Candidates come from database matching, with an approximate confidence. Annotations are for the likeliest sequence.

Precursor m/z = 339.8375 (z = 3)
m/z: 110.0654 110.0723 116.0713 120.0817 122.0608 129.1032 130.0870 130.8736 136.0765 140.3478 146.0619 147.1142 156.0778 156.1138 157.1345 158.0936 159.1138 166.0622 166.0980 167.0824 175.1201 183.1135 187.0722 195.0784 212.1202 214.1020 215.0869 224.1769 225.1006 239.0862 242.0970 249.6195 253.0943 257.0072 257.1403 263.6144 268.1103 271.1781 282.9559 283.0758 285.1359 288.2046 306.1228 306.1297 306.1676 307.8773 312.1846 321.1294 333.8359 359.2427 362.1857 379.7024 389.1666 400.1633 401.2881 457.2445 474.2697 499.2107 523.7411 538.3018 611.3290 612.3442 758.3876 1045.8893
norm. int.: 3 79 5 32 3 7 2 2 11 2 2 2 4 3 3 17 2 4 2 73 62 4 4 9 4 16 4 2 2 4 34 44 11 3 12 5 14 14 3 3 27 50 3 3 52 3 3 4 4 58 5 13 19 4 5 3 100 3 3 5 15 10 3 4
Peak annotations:
  175.1201 y1 +R
  288.2046 y2 +L
  359.2427 y3 +A
  474.2697 y4 +D
  611.3290 y5 +H
  306.1676 y5^2
  379.7024 y6^2 +F
  158.0936 y1-17
  271.1781 y2-17
  457.2445 y4-17
  242.0970 b2-18
  389.1666 b3-18
  263.6144 b4-18^2
  321.1294 b5-18^2
  333.8359 parent-18^3
  187.0722 internal DA
  225.1006 internal HD-28
  253.0943 internal HD
  257.1403 internal FH-28
  285.1359 internal FH
  400.1633 internal FHD
  110.0723 immonium H
  120.0817 immonium F
Rank 1: QMFHDALR
Chance of being right: 99%
PTMs: none; Molecular formula: C44H68N14O12S; Theoretical neutral mass: 1016.4862 Da; Matched intensity: 68%; Species: Homo sapiens; Precursor neutral mass: 1016.491 Da; Order not shown by the fragments: Q1-M2

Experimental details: The sample was obtained from Homo sapiens. Digest: trypsin. Fragmentation technique: HCD.